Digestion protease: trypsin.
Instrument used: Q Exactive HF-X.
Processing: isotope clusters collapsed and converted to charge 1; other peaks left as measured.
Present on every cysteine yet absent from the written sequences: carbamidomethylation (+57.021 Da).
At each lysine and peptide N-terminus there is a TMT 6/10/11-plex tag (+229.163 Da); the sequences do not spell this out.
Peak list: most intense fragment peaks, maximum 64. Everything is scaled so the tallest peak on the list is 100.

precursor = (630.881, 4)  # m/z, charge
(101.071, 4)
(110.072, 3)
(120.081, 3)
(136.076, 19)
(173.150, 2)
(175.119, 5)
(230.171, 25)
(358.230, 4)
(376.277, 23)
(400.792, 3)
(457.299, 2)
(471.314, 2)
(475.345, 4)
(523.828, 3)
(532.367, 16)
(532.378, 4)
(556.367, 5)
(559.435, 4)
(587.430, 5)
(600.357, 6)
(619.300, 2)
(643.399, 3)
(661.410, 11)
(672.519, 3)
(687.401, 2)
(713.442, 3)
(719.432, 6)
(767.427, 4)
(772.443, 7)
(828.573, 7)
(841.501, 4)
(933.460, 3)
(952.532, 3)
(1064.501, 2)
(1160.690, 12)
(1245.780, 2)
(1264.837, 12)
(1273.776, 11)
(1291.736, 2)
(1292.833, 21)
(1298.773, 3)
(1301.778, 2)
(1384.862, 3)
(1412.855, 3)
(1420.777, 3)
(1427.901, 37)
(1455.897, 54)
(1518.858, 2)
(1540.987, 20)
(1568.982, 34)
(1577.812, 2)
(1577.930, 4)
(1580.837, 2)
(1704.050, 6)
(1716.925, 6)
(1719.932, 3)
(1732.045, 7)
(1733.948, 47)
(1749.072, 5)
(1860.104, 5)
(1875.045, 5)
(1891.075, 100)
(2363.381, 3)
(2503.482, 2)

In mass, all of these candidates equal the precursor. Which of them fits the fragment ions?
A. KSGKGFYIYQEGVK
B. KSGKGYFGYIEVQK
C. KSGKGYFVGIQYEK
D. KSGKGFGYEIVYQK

A
The matched b and y ions number 11 for A, 3 for B, 3 for C and 3 for D.

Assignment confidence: 99%
Peak assignments: Q immonium at 101.071 | F immonium at 120.081 | Y immonium at 136.076 | tag ion at 230.171 | y_1 at 376.277 | y_2 at 475.345 | y_3 at 532.367 | a_1 at 559.435 | b_1 at 587.430 | y_4-H2O at 643.399 | y_4 at 661.410 | y_5-NH3 at 772.443 | y_6 at 952.532 | a_6 at 1264.837 | b_6 at 1292.833 | a_7 at 1427.901 | b_7 at 1455.897 | a_8 at 1540.987 | b_8 at 1568.982 | a_9 at 1704.050 | b_9 at 1732.045 | b_10 at 1860.104